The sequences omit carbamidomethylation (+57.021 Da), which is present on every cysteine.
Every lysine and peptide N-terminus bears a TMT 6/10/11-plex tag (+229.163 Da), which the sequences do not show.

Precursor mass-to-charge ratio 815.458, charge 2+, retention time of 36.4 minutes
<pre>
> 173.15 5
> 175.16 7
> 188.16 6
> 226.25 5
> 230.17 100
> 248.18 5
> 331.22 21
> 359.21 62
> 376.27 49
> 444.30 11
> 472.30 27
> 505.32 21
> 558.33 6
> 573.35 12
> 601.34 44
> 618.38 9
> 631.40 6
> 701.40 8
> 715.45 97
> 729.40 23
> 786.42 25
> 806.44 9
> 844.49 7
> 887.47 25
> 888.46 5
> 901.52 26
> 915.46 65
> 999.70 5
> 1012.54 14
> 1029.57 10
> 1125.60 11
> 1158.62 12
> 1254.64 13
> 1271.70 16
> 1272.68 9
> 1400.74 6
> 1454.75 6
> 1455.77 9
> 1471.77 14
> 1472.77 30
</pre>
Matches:
1) ELEQGEPLEK (firm, 99%)
Mods: only the fixed ones | Explained intensity: 82% | Bonds covered: 8 of 9 | Protein match: Fermitin family homolog 1 (FERMT1, Q9BQL6) | Residues: 408-417 | Species: Homo sapiens
Assignments:
y1	376.27
y2	505.32
y4	715.45
y5	844.49
y6	901.52
y7	1029.57
y8	1158.62
y9	1271.70
b1	359.21
b2	472.30
b3	601.34
b4	729.40
b5	786.42
b6	915.46
b8	1125.60
b9	1254.64
a1	331.22
a2	444.30
a3	573.35
a4	701.40
a6	887.47
intact tag	230.17

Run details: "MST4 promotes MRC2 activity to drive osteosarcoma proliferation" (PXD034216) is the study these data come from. The sample was sourced from Homo sapiens. Conditions of this sample: strain: SaOS-2; material: osteosarcoma cells; tmt mix: MST4 overexpression and empty vector control, three replicates each. Protease used: trypsin. Fragmentation was carried out by HCD, with Orbitrap Fusion as the instrument.